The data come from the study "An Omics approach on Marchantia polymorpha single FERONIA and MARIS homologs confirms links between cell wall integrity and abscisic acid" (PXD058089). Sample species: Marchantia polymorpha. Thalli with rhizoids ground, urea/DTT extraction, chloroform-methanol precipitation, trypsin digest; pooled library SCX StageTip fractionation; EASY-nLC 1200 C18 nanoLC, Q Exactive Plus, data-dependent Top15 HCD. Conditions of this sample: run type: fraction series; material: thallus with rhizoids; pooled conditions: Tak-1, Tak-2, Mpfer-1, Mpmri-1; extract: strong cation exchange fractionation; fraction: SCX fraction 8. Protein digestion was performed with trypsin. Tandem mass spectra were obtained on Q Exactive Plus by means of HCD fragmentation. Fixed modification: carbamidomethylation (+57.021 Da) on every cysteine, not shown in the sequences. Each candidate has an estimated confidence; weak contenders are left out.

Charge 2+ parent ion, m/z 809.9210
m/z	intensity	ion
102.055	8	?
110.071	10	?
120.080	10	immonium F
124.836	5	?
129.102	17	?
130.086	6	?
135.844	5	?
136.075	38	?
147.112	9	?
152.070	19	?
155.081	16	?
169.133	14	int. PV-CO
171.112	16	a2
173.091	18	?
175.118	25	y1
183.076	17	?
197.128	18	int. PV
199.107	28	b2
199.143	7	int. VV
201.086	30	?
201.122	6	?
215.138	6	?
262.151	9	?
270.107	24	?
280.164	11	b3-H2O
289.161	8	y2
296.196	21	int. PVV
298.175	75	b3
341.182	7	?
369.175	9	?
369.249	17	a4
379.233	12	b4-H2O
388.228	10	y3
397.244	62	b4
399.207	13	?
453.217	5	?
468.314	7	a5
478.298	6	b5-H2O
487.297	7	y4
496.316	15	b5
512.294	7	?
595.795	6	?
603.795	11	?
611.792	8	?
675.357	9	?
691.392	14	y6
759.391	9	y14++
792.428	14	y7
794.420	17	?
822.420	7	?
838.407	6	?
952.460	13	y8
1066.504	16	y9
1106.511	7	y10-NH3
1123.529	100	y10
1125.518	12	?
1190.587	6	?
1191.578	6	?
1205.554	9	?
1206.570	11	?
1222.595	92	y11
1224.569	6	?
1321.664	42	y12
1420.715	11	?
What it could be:
#1 TPVVVGNCTGFVVNR	confident, 99%
Mods: only the fixed ones
Elemental formula: C70H115N21O21S
Calculated monoisotopic mass: 1617.8297 Da
Intensity explained: 62%
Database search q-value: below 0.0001
Residues the ladder does not order: G10-F11